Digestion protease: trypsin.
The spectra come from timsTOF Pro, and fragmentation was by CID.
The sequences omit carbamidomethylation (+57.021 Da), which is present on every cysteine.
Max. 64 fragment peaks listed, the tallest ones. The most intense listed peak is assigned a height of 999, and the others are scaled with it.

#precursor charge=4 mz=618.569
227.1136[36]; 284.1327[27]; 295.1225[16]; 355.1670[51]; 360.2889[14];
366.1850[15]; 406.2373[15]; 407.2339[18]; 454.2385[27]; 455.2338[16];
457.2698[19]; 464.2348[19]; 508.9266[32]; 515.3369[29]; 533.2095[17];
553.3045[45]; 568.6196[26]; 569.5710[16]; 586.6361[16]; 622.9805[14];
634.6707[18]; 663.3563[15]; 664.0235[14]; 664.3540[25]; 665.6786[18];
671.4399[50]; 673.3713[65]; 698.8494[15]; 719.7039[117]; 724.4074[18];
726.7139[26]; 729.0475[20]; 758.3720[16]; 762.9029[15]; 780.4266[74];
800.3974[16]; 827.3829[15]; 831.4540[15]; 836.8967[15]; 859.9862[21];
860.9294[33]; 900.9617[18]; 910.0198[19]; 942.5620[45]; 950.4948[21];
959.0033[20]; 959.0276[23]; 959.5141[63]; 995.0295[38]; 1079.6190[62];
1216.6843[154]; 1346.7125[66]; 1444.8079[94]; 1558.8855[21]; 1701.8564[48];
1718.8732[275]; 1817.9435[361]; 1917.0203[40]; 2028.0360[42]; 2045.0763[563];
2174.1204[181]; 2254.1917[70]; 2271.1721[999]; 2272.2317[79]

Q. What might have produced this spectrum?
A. SIPEGAVVCNVEHHVGDRGVLAR, confident, 99%

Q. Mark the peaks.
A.
515.3369	y5+
671.4399	y6+
942.5620	y9+
1079.6190	y10+
1216.6843	y11+
673.3713	y12++
1444.8079	y13+
1718.8732	y15+
1817.9435	y16+
1917.0203	y17+
959.0033	y17++
663.3563	y18+++
2045.0763	y19+
2174.1204	y20+
2271.1721	y21+
1701.8564	y15-NH3+
900.9617	y16-NH3++
950.4948	y17-NH3++
2028.0360	y19-NH3+
355.1670	PEGA internal
366.1850	VEH internal
454.2385	PEGAV internal
553.3045	PEGAVV internal

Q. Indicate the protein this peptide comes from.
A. Large ribosomal subunit protein uL2z (RPL8A, P46286), residues 106 to 128.